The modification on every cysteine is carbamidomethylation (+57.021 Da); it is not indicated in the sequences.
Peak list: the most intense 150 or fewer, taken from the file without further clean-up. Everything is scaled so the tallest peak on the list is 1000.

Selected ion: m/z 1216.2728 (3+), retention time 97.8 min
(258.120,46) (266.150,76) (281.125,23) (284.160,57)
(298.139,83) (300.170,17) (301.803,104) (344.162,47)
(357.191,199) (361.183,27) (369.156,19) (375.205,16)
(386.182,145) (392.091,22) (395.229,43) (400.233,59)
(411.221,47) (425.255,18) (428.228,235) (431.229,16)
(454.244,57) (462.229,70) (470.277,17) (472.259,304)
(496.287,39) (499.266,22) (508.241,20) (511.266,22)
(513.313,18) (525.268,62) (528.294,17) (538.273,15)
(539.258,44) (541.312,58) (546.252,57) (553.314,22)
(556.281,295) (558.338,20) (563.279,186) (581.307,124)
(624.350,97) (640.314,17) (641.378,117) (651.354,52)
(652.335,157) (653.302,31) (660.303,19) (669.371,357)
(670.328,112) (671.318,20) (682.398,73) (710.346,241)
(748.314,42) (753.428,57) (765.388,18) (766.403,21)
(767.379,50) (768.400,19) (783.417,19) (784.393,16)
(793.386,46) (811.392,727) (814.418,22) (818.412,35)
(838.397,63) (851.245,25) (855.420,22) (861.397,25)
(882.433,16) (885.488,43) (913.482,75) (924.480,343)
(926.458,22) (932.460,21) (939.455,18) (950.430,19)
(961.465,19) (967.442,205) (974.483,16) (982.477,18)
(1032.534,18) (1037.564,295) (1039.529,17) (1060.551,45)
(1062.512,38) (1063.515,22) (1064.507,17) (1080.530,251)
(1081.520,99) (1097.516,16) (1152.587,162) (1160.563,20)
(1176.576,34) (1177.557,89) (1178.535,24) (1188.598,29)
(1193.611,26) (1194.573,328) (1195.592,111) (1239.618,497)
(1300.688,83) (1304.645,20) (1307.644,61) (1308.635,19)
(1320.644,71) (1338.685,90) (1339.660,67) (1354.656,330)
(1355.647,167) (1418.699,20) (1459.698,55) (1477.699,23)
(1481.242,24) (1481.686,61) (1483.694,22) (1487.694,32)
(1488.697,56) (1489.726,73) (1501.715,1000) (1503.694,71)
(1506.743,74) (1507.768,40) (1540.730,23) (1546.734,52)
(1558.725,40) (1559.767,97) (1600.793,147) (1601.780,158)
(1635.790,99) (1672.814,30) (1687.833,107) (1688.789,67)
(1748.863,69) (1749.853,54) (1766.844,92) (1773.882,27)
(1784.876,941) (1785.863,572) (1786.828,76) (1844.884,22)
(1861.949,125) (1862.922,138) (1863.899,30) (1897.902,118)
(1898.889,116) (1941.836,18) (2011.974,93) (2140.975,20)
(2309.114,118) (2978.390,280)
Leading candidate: GLWAQLPTNDKNPAELNPSVFDSDLITFTTDAR 0.99
Calculated mass: 3645.7951 Da
Intensity explained: 62%
Backbone bonds with an ion: 22 of 32
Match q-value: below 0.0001
Source protein: Pyridoxamine 5'-phosphate oxidase Alr4036 family FMN-binding domain-containing protein (SMACR_01683, A0A8S9A4L1)
Position in protein: 170-202
Labelled peaks: 266.15 int. PSV-H2O; 284.16 int. PSV; 298.14 int. PAE; 300.17 int. LW; 344.16 y3-NH3; 357.19 b3; 361.18 y3; 386.18 int. WAQ; 400.23 a4; 411.22 int. PAEL; 428.23 b4; 431.23 int. PSVF; 462.23 y4; 499.27 int. LWAQ; 525.27 int. PAELN; 528.29 a5; 538.27 b5-H2O; 539.26 b5-NH3; 546.25 y5-NH3; 556.28 b5; 563.28 y5; 641.38 a6; 651.35 b6-H2O; 652.34 b6-NH3; 669.37 b6; 710.35 y6; 793.39 y7-H2O; 811.39 y7; 818.41 b15^2; 924.48 y8; 1037.56 y9; 1062.51 y19-NH3^2; 1097.52 y20-H2O^2; 1152.59 y10; 1195.59 b22-H2O^2; 1239.62 y11; 1320.64 b12-H2O; 1338.69 b12; 1354.66 y12; 1418.70 b26^2; 1483.69 y13-H2O; 1489.73 y27^2; 1501.72 y13; 1506.74 b14; 1600.79 y14; 1601.78 y29-NH3^2; 1635.79 b15; 1687.83 y15; 1748.86 b16; 1749.85 b16 13C; 1766.84 y16-H2O; 1784.88 y16; 1862.92 b17; 2011.97 y18; 2309.11 y21; 2978.39 y27

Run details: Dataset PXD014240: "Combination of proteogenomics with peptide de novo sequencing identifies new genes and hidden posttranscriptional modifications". The sample analysed here came from Sordaria macrospora. Proteins were proteolysed with trypsin.